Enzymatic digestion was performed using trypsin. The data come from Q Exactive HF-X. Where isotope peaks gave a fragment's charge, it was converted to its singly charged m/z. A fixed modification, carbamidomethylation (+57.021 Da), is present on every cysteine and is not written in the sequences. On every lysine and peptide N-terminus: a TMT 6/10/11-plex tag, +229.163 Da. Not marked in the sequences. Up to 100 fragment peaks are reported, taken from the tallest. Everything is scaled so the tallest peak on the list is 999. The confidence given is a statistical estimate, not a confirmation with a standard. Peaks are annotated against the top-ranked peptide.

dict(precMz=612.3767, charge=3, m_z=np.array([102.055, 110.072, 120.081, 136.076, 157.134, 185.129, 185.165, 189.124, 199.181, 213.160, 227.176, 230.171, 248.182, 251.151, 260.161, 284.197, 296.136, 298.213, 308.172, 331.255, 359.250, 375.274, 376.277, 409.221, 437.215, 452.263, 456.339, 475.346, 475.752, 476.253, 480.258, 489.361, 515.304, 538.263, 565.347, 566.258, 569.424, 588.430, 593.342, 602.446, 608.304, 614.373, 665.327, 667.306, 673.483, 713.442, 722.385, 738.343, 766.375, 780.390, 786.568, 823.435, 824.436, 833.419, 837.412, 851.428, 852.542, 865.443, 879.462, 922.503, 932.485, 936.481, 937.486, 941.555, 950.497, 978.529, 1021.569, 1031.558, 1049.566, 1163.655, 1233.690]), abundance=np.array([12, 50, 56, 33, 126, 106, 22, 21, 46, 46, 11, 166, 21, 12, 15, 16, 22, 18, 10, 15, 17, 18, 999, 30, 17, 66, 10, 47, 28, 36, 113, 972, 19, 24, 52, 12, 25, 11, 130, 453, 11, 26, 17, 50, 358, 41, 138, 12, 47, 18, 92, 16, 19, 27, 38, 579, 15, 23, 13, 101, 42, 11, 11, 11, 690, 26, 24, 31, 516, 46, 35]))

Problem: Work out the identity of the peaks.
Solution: [(376.277, "y1 +K"), (489.361, "y2 +L"), (602.446, "y3 +L"), (480.258, "b2 +SY"), (879.462, "b5 +RDQ"), (1233.690, "b8 +QLL"), (359.250, "y1-NH3"), (452.263, "a2"), (136.076, "immonium Y"), (230.171, "whole tag")]

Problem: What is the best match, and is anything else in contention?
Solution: SYRDQQLLLLK
Estimated confidence: fairly high
Not ruled out: -

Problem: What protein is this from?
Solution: Acyl-CoA:lysophosphatidylglycerol acyltransferase 1 (LPGAT1, Q92604), residues 154 to 164.